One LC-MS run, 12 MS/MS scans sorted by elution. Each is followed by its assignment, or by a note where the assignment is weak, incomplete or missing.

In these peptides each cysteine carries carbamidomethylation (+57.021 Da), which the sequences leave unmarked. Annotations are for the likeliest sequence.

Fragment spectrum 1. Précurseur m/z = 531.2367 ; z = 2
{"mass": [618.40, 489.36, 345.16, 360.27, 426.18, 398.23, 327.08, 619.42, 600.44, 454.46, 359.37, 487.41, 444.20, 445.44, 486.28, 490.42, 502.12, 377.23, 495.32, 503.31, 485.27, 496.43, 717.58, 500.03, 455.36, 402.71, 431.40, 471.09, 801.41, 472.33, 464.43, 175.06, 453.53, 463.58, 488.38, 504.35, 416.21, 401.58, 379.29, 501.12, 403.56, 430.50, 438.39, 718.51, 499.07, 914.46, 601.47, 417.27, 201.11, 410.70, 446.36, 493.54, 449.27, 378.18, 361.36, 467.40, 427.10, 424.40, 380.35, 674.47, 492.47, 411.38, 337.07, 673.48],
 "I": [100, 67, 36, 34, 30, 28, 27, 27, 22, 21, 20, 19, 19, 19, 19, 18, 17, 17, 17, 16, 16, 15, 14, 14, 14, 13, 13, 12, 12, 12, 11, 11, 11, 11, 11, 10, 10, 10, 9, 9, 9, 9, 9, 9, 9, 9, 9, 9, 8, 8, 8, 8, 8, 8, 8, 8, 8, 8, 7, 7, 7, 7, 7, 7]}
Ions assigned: no assignments
Peptide matches: no reliable match

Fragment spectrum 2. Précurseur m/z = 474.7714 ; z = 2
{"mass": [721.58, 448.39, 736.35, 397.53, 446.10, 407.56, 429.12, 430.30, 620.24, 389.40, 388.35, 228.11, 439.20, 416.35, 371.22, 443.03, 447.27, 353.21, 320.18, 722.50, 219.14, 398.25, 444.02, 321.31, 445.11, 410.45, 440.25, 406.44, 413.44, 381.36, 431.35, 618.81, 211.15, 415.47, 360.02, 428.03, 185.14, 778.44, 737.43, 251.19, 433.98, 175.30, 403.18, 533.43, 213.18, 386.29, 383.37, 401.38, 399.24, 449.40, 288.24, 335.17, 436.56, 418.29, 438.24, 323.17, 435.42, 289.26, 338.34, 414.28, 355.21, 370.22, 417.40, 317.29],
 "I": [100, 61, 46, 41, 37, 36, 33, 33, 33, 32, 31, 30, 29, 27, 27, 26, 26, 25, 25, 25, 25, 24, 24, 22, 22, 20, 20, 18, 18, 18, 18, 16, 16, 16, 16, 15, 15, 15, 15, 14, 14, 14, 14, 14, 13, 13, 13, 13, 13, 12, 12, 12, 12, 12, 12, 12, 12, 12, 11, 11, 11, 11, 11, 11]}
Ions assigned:
m/z 533.43: y5
m/z 620.24: y6
m/z 721.58: y7
m/z 228.11: b2
m/z 416.35: b4
m/z 211.15: b2-NH3
m/z 398.25: b4-H2O
m/z 722.50: y7 isotope
Peptide matches:
* VQTSTSVVK (0.40)

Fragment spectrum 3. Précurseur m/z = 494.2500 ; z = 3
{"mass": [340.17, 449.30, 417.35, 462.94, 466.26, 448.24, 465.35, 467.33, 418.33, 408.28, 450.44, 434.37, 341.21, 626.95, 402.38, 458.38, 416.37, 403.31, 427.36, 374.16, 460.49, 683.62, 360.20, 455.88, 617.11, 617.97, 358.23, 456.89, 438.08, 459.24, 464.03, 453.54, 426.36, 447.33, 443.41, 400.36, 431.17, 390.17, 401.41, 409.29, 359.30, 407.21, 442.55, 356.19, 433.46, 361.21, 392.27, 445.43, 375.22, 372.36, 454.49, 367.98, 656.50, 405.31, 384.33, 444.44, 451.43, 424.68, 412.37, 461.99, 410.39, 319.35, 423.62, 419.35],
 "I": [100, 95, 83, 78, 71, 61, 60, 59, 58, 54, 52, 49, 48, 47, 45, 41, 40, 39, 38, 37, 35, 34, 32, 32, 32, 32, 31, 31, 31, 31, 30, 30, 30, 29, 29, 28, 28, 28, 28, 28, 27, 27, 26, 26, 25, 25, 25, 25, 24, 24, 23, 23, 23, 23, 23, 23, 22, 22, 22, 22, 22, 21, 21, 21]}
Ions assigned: no assignments
Peptide matches: no confident match

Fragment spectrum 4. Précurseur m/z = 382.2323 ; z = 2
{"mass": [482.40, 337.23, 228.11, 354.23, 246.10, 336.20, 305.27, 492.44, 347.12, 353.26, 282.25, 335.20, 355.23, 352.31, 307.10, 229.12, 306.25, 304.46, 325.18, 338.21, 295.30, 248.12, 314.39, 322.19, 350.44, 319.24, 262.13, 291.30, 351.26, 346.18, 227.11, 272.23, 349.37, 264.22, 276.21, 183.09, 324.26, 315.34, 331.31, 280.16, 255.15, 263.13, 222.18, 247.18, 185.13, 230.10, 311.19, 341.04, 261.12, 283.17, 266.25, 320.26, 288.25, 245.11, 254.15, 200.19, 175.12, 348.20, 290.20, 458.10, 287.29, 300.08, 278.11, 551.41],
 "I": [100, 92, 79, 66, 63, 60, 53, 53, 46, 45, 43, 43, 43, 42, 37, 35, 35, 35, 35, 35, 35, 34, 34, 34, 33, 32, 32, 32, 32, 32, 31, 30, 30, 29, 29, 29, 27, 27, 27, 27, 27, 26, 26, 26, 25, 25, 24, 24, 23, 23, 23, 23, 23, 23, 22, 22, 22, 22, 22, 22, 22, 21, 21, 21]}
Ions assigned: no assignments
Peptide matches: unidentified

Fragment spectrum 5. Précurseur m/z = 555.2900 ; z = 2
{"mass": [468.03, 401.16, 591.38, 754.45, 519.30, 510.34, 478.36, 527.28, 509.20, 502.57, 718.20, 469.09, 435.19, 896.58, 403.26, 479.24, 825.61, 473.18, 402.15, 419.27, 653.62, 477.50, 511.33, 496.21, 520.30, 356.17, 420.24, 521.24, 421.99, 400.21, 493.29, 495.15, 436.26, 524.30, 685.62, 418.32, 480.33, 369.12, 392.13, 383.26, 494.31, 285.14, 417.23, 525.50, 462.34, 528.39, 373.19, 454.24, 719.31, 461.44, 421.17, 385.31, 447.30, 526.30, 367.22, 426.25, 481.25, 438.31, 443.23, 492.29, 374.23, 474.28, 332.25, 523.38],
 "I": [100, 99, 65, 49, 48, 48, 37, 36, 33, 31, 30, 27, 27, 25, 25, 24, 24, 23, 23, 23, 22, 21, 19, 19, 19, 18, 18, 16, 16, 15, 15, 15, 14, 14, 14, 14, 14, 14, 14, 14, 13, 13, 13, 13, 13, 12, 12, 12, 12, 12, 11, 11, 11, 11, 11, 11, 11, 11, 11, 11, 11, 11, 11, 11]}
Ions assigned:
m/z 494.31: y4
m/z 591.38: y5
m/z 754.45: y6
m/z 825.61: y7
m/z 896.58: y8
m/z 285.14: b3
m/z 356.17: b4
m/z 519.30: b5
m/z 419.27: y3-H2O
m/z 520.30: b5 isotope
Peptide matches:
* VNAAYPGYVR (0.80)

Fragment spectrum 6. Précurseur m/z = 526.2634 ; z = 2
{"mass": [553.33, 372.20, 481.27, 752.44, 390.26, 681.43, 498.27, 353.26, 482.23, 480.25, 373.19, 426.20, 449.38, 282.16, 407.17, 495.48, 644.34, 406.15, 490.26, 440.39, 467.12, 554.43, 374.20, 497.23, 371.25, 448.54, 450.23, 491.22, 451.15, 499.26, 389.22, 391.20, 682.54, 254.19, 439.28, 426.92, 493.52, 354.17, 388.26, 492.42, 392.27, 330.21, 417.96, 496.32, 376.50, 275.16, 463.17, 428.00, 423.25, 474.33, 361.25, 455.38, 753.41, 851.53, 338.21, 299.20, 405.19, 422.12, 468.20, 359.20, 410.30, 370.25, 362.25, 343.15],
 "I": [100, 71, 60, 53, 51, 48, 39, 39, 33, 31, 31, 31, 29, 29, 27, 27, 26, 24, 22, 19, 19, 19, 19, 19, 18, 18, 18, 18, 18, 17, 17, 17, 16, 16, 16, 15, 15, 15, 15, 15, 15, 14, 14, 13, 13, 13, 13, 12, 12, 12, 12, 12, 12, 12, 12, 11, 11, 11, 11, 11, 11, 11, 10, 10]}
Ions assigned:
m/z 390.26: y3
m/z 553.33: y4
m/z 681.43: y5
m/z 752.44: y6
m/z 851.53: y7
m/z 426.20: y7 2+
m/z 371.25: b4
m/z 372.20: y3-H2O
m/z 282.16: b3-H2O
m/z 353.26: b4-H2O
m/z 481.27: b5-H2O
m/z 644.34: b6-H2O
m/z 391.20: y3 isotope
m/z 554.43: y4 isotope
m/z 682.54: y5 isotope
m/z 753.41: y6 isotope
Peptide matches:
* EAVAQYWGK (0.90)
Formula: C49H70N12O14
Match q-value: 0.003
Protein match: Tyrosine aminotransferase (TCDM_06595, V5BGG8)
Taxon: Trypanosoma cruzi

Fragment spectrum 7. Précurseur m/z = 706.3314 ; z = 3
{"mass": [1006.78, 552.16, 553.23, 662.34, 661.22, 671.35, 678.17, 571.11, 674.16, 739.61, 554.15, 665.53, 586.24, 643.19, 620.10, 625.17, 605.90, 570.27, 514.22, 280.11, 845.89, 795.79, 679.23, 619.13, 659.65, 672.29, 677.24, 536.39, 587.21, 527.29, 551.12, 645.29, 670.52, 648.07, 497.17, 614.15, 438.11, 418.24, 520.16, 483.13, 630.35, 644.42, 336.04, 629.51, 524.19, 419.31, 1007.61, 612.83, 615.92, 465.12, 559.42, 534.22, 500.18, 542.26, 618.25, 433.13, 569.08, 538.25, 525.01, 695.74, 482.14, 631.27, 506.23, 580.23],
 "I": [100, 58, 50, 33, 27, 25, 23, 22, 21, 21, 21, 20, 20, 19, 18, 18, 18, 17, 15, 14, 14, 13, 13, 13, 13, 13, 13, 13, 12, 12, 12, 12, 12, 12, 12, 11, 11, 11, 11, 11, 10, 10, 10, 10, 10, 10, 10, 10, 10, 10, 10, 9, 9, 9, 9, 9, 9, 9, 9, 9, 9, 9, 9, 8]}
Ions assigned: no assignments
Peptide matches: not identified

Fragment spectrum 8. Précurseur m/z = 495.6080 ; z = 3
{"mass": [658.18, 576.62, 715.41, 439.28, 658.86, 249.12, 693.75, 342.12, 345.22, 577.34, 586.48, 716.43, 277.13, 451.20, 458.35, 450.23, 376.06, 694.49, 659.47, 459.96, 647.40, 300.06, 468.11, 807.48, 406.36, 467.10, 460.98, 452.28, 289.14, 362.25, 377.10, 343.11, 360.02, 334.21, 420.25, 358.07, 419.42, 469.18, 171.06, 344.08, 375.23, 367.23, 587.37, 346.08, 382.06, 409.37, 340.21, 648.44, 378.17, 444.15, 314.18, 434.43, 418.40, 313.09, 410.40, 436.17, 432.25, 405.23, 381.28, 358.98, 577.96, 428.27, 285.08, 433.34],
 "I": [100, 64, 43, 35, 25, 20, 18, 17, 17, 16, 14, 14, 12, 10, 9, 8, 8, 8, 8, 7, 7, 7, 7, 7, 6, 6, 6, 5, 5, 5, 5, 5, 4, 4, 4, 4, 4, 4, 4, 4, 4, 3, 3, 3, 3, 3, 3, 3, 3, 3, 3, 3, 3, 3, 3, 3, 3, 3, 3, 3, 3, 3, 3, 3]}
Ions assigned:
m/z 451.20: y3
m/z 693.75: y12 2+
m/z 313.09: b4
m/z 450.23: b5
m/z 715.41: b7
m/z 716.43: b7 isotope
Peptide matches:
* VGVGHHKGYVIYR (0.25)

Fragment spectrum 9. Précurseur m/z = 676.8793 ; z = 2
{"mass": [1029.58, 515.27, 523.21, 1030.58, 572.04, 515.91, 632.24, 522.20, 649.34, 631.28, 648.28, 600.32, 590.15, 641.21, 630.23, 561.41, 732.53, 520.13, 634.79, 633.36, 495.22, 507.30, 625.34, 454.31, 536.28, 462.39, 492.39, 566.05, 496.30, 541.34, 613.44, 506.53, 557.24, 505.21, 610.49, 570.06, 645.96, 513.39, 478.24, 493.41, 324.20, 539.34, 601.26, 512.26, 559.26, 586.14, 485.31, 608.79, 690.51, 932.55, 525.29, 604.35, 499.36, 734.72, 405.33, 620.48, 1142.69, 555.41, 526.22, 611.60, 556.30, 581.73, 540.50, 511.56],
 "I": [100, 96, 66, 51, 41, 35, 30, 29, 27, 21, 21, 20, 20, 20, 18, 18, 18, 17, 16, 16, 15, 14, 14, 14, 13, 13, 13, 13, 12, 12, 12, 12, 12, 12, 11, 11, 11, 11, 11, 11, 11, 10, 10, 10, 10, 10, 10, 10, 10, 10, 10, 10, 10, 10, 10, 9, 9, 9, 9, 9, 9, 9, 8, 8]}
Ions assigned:
m/z 604.35: y5
m/z 932.55: y8
m/z 1029.58: y9
m/z 515.27: y9 2+
m/z 1142.69: y10
m/z 572.04: y10 2+
m/z 620.48: y11 2+
m/z 324.20: b3
m/z 732.53: y6 or b7-NH3
m/z 1030.58: y9 isotope
Peptide matches:
* LPIPSIQQTAER (0.75)

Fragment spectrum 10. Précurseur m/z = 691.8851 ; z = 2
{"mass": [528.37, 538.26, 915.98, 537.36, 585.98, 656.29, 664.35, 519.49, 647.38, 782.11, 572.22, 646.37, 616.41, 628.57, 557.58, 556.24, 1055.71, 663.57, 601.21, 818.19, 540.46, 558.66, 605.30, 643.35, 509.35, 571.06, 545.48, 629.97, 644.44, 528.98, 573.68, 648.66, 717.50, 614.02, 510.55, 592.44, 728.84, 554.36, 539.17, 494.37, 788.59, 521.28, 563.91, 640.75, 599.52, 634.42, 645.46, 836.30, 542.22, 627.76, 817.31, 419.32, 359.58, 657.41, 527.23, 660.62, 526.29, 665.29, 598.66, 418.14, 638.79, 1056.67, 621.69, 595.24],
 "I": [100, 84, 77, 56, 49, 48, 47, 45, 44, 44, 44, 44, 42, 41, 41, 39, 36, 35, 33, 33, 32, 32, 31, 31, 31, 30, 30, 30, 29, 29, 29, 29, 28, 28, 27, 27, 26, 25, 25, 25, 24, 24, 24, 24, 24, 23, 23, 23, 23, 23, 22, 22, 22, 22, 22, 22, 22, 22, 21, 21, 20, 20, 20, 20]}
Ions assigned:
m/z 545.48: y4
m/z 616.41: y5
m/z 717.50: y6
m/z 788.59: y7
m/z 1055.71: y10
m/z 528.37: y10 2+
m/z 585.98: y11 2+
m/z 595.24: b6
m/z 527.23: y4-H2O
m/z 1056.67: y10 isotope
Peptide matches:
* VLDPGLATAELQR (0.60)

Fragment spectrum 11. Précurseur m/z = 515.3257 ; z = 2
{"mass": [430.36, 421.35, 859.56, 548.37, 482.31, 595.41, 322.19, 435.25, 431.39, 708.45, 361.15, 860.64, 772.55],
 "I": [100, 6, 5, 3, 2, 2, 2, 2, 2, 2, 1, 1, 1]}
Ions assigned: no assignments
Peptide matches: not identified

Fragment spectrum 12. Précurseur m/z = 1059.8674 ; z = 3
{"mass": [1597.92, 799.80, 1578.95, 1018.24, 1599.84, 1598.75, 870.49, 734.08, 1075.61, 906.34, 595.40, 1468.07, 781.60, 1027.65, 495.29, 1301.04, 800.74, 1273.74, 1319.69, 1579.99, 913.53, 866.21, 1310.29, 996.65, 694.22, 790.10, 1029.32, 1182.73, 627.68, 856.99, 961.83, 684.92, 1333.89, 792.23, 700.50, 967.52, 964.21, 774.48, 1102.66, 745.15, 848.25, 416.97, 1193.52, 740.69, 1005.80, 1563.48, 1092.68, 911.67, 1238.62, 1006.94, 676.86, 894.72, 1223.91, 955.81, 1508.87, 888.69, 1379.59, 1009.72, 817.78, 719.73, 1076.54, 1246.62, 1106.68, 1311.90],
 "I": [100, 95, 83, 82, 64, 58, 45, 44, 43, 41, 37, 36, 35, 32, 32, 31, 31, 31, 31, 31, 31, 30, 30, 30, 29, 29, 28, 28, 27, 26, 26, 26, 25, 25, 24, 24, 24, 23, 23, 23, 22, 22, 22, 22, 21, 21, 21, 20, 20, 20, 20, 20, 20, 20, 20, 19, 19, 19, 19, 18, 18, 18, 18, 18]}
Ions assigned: no assignments
Peptide matches: unknown

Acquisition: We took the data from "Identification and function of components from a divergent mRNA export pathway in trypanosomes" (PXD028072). Sample: Trypanosoma cruzi Dm28c. The study looks for protein interactors of the mRNA export factors TcSub2 and TceIF4AIII in Trypanosoma cruzi, to find new parts of the trypanosome mRNA maturation and export machinery. Each bait purification is paired with a wild-type control purification. Sample conditions: strain: Dm28c; genotype: wild type. Digestion of the proteins employed trypsin. Instrument used: LTQ Orbitrap XL ETD. Expect fragment mass errors of up to 0.5 m/z.